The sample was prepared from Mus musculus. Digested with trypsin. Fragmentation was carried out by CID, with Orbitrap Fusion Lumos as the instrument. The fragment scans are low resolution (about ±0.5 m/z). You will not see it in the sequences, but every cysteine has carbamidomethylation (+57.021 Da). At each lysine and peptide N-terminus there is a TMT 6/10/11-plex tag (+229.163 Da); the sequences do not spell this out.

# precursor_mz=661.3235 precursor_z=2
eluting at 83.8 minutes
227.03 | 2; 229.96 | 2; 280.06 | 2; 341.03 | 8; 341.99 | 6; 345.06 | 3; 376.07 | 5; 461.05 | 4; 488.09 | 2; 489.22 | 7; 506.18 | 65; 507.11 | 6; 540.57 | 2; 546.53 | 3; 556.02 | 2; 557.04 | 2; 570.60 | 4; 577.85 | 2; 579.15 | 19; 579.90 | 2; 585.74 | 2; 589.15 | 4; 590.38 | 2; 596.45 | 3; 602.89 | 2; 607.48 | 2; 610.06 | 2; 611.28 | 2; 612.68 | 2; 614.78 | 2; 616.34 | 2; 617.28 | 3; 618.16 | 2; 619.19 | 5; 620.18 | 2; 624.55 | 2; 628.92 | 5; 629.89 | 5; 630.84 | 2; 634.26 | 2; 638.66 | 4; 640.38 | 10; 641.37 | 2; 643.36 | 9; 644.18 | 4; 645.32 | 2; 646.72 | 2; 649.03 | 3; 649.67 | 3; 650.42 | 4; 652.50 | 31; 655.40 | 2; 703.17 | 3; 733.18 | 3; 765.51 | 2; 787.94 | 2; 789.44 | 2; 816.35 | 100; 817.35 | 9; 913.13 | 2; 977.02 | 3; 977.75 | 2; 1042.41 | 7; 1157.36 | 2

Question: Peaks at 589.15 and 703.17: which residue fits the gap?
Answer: A difference of 114.02 is observed; it matches asparagine (N), residue mass 114.04.

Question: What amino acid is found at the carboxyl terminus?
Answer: F, phenylalanine.

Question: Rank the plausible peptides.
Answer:
#1 ACGANLPENF: 0.99

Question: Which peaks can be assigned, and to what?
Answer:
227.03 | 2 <?>; 229.96 | 2 <?>; 280.06 | 2 <y2>; 341.03 | 8 <?>; 341.99 | 6 <?>; 345.06 | 3 <?>; 376.07 | 5 <?>; 461.05 | 4 <b2>; 488.09 | 2 <y4-H2O>; 489.22 | 7 <?>; 506.18 | 65 <y4>; 507.11 | 6 <y4 13C>; 540.57 | 2 <?>; 546.53 | 3 <?>; 556.02 | 2 <?>; 557.04 | 2 <?>; 570.60 | 4 <?>; 577.85 | 2 <?>; 579.15 | 19 <?>; 579.90 | 2 <?>; 585.74 | 2 <?>; 589.15 | 4 <b4>; 590.38 | 2 <?>; 596.45 | 3 <?>; 602.89 | 2 <?>; 607.48 | 2 <?>; 610.06 | 2 <?>; 611.28 | 2 <?>; 612.68 | 2 <?>; 614.78 | 2 <?>; 616.34 | 2 <?>; 617.28 | 3 <?>; 618.16 | 2 <?>; 619.19 | 5 <y5>; 620.18 | 2 <y5 13C>; 624.55 | 2 <?>; 628.92 | 5 <?>; 629.89 | 5 <?>; 630.84 | 2 <?>; 634.26 | 2 <?>; 638.66 | 4 <?>; 640.38 | 10 <?>; 641.37 | 2 <?>; 643.36 | 9 <?>; 644.18 | 4 <?>; 645.32 | 2 <?>; 646.72 | 2 <?>; 649.03 | 3 <?>; 649.67 | 3 <?>; 650.42 | 4 <?>; 652.50 | 31 <prec-H2O++>; 655.40 | 2 <?>; 703.17 | 3 <b5>; 733.18 | 3 <y6>; 765.51 | 2 <?>; 787.94 | 2 <?>; 789.44 | 2 <?>; 816.35 | 100 <b6>; 817.35 | 9 <b6 13C>; 913.13 | 2 <?>; 977.02 | 3 <?>; 977.75 | 2 <?>; 1042.41 | 7 <b8>; 1157.36 | 2 <?>

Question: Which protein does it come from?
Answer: Bifunctional epoxide hydrolase 2 (Ephx2, P34914), residues 77 to 86.

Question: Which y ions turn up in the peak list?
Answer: y2, y4, y5 and y6.

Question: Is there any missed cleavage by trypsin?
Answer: No missed sites.

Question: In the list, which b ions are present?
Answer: b2, b4, b5, b6 and b8.